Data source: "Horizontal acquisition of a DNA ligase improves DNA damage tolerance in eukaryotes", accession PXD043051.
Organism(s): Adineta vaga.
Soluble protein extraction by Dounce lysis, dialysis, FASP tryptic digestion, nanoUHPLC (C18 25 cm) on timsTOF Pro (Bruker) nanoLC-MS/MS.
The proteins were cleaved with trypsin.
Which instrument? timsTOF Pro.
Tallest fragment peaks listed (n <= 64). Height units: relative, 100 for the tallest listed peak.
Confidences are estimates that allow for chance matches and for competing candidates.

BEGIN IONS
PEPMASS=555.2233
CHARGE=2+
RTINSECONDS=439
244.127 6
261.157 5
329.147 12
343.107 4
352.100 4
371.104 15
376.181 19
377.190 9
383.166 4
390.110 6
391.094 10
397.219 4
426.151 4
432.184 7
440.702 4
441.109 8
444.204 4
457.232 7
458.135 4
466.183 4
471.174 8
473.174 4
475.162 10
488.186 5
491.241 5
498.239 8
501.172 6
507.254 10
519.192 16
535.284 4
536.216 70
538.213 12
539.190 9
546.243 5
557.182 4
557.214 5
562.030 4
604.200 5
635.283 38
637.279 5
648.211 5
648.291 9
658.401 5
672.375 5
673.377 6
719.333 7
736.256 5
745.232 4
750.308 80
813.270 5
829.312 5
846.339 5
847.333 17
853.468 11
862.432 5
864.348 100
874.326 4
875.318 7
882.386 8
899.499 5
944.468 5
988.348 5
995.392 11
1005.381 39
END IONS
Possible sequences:
#1 NMNDVC[Carbamidomethyl]DNK | very strong, 99%
Calculated monoisotopic mass: 1108.4277 Da
Share of listed intensity explained: 55%
Backbone bonds with an ion: 7 of 8
Measured neutral mass: 1108.432 Da
Residues whose order the peaks leave open: N8-K9
Peak assignments: 244.127 -> y2-NH3, 261.157 -> y2, 329.147 -> int. NDV, 343.107 -> b3-NH3, 376.181 -> y3, 390.110 -> int. C[Carbamidomethyl]DN, 458.135 -> b4-NH3, 475.162 -> b4, 519.192 -> y4-NH3, 536.216 -> y4, 635.283 -> y5, 750.308 -> y6, 846.339 -> y7-H2O, 847.333 -> y7-NH3, 864.348 -> y7, 995.392 -> y8